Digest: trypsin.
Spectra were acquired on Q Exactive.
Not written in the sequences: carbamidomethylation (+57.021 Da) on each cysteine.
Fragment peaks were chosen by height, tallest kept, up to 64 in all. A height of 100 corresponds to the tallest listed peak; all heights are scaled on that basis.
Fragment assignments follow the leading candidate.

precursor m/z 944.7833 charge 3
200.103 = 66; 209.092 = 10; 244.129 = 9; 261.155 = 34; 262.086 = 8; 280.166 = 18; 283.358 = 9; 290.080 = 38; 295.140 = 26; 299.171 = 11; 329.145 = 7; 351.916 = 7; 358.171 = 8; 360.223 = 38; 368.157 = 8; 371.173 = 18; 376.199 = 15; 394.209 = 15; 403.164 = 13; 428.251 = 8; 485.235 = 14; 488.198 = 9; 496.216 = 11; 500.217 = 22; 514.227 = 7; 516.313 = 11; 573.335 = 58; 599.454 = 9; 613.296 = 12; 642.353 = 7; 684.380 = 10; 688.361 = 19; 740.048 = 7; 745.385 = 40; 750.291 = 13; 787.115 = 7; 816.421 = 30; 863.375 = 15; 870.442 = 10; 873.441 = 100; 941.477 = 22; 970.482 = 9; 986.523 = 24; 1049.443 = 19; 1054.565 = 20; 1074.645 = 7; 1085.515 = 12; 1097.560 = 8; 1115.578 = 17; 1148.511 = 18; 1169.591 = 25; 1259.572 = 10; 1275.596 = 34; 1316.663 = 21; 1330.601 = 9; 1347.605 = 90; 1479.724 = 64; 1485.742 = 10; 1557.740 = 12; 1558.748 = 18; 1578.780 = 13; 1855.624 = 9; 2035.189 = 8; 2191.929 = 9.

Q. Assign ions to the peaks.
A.
mz,ion
200.103,b2
244.129,y2-NH3
261.155,y2
262.086,int CE-CO
290.080,int CE
299.171,b3
329.145,int N[Deamidated]GGV
360.223,y3
371.173,int PIC
403.164,int ICE
428.251,int GELK
485.235,b5
488.198,int KDED
500.217,int PICE
516.313,y5
573.335,y6
688.361,y7
745.385,y8
816.421,y9
873.441,y10
970.482,b9
986.523,y11
1085.515,b10
1097.560,y12-H2O
1115.578,y12
1275.596,y13
1347.605,b12
1485.742,y15
1557.740,b14
1558.748,b14 isotope

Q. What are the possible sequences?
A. AQVGELKDEDFDPICELGAGN[Deamidated]GGVVNK
How sure: 0.99

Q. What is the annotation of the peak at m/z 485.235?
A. The signal at m/z 485.235 is annotated b5: the first 5 residues (AQVGE), charge 1+.